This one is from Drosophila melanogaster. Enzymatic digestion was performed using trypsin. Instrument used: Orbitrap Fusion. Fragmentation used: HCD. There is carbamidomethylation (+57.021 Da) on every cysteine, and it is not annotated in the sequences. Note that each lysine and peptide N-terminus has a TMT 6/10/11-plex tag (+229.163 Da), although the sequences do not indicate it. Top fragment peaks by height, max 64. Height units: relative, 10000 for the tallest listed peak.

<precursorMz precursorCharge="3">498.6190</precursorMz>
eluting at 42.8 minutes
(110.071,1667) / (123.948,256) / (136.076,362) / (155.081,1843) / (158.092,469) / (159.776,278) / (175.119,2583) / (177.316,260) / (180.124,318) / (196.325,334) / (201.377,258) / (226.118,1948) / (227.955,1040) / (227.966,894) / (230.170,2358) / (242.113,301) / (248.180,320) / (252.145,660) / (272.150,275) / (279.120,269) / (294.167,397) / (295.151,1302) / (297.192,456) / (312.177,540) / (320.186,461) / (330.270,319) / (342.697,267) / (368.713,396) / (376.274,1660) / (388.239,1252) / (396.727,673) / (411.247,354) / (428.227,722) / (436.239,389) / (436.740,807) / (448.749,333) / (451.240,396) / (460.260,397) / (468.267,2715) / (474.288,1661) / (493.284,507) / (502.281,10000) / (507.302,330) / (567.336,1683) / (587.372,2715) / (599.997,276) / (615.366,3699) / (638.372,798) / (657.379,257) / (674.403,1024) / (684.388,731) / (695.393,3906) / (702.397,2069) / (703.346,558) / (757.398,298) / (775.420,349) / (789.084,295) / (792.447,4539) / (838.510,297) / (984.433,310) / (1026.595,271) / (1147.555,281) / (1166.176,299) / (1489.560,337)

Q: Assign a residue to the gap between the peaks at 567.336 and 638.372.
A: The two peaks differ by 71.036; this matches alanine (A), residue mass 71.037.

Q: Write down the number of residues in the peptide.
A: Its length is 13 residues.

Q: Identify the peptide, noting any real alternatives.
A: TGNLSPGAVGVHR [0.99]

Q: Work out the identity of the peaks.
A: {"b3": 502.28, "y8": 792.45, "y7": 695.39, "b4": 615.37, "y4": 468.27, "a4": 587.37, "y1": 175.12, "intact tag": 230.17, "b5": 702.40, "internal PGA": 226.12, "internal PG": 155.08, "y5": 567.34, "immonium H": 110.07, "a3": 474.29, "y2-NH3": 295.15, "b2": 388.24, "a5": 674.40, "y6": 638.37, "b5-H2O": 684.39, "y8++": 396.73, "y2": 312.18, "y1-NH3": 158.09, "y2-H2O": 294.17, "y4-NH3": 451.24, "y3": 411.25, "y8-NH3": 775.42, "internal SPG": 242.11}

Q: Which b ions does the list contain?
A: b2, b3, b4 and b5.

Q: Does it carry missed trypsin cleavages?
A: No, none.

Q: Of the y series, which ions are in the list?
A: y1, y2, y3, y4, y5, y6, y7 and y8.